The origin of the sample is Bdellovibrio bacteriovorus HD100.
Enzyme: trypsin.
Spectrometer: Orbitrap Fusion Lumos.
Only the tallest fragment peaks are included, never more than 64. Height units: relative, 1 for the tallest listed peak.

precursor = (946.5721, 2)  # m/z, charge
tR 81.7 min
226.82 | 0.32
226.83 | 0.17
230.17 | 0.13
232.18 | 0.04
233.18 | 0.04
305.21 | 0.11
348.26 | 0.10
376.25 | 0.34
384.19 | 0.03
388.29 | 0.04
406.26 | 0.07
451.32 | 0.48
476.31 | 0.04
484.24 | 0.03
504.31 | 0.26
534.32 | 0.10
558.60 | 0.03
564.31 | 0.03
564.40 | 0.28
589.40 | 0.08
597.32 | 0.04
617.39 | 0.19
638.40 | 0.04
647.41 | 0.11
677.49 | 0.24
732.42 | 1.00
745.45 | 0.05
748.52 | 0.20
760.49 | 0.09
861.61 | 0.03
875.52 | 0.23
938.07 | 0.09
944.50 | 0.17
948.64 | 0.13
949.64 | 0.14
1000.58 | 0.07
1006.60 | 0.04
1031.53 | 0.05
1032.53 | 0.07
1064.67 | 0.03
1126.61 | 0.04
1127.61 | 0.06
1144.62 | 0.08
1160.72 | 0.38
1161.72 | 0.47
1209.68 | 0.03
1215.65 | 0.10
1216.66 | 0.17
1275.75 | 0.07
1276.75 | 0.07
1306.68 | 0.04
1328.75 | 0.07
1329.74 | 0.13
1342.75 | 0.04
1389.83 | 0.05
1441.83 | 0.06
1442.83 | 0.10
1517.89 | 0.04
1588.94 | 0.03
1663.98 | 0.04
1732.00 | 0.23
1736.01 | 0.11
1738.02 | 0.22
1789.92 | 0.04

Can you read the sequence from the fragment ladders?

Precursor record: m/z 946.5721 | charge 2+ | neutral mass 1891.130 Da.

For the y series, read from the C-terminus and start from water plus a proton (19.018):
y1 451.32: +432.30 = K(+304.21)
y2 564.40: +113.08 = L/I
y3 677.49: +113.09 = L/I
y4 748.52: +71.03 = A
y5 861.61: +113.09 = L/I
y6 948.64: +87.03 = S
y8 1160.72: +212.08 = a gap that fits D + P (order open)
y9 1275.75: +115.03 = D
MH+ exceeds the last y ion by 616.39, corresponding to unidentified residues

We read the b series from the N-terminus, starting from a proton (1.007):
b1 376.25: +375.24 = A with the terminal +304.21
b2 504.31: +128.06 = Q
b3 617.39: +113.08 = L/I
b4 732.42: +115.03 = D
b6 944.50: +212.08 = a gap that fits D + P (order open)
b7 1031.53: +87.03 = S
b8 1144.62: +113.09 = L/I
b9 1215.65: +71.03 = A
b11 1441.83: +226.18 = possibly L/I + L/I
Mass difference, last b ion to MH+ minus H2O: 432.30 = K(+304.21)

That gives [TMTpro]-AQLD[212.08]SLALLK[TMTpro]; these steps do not settle the rest. L is written for L/I.

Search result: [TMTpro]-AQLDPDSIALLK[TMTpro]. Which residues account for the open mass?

Gap 212.08 -> PD (212.080)
Calculated mass 1891.128 Da; observed 1891.130 Da.

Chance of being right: 0.99
Annotation:
tag ion 305.21
a1 348.26
b1 376.25
y1 451.32
a2 476.31
int PDSIA 484.24
b2 504.31
y2 564.40
a3 589.40
int PDSIAL 597.32
b3 617.39
y3 677.49
b4 732.42
y4 748.52
y5 861.61
parent-NH3^2+ 938.07
b6 944.50
y6 948.64
y6 M+1 949.64
b7 1031.53
b8-H2O 1126.61
b8-H2O M+1 1127.61
b8 1144.62
y8 1160.72
y8 M+1 1161.72
b9 1215.65
y9 1275.75
y9 M+1 1276.75
b11 1441.83